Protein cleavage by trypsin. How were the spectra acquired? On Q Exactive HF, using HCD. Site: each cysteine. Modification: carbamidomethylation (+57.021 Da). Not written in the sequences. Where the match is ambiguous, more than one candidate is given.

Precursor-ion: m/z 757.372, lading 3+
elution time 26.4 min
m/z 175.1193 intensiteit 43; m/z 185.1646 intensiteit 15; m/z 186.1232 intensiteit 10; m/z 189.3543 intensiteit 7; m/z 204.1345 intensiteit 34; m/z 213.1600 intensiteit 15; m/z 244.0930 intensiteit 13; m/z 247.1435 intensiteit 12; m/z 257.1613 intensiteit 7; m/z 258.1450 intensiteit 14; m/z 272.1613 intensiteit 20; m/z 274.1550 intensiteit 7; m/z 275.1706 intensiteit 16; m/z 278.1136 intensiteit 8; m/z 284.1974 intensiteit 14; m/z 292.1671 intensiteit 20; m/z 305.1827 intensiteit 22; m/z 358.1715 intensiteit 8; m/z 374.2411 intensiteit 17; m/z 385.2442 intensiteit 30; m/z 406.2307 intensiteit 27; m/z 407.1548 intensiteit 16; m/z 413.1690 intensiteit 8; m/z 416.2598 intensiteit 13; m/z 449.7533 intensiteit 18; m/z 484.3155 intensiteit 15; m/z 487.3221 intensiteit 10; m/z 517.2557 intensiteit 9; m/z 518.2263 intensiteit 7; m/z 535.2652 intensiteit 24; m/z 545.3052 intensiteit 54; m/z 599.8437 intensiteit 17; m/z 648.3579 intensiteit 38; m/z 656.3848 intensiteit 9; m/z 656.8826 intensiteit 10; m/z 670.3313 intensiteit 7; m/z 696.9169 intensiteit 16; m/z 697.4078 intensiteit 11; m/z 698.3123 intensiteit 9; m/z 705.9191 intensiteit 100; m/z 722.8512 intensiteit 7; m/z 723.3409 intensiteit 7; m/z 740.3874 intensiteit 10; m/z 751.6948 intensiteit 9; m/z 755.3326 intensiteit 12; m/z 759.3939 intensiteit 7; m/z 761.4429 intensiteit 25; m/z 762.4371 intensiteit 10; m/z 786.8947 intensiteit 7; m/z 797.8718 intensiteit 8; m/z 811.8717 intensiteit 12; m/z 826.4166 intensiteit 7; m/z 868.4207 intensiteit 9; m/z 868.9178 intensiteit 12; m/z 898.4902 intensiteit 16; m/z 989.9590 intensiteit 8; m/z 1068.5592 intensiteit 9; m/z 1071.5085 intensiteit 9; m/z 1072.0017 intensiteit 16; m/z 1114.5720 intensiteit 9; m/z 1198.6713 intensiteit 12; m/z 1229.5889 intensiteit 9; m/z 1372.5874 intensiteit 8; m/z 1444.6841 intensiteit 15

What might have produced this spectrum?
KYNEYKSQDSEHLLETTGK
Confidence: 99%

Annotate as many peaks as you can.
y2-H2O (186.1232), y2 (204.1345), b2-H2O (274.1550), b2 (292.1671), y3 (305.1827), y4 (406.2307), int. YNE (407.1548), y8^2 (449.7533), y5-H2O (517.2557), b4-NH3 (518.2263), y5 (535.2652), y6 (648.3579), y12-H2O^2 (670.3313), b5 (698.3123), y13^2 (722.8512), p-NH3^3 (751.6948), b12^2 (755.3326), y7 (761.4429), y14^2 (786.8947), b13^2 (811.8717), b6 (826.4166), b14^2 (868.4207), b14^2 isotope (868.9178), y8 (898.4902), y17^2 (989.9590), y18^2 (1071.5085), y18^2 isotope (1072.0017), y10 (1114.5720), y11 (1229.5889), b11 (1372.5874), y13 (1444.6841)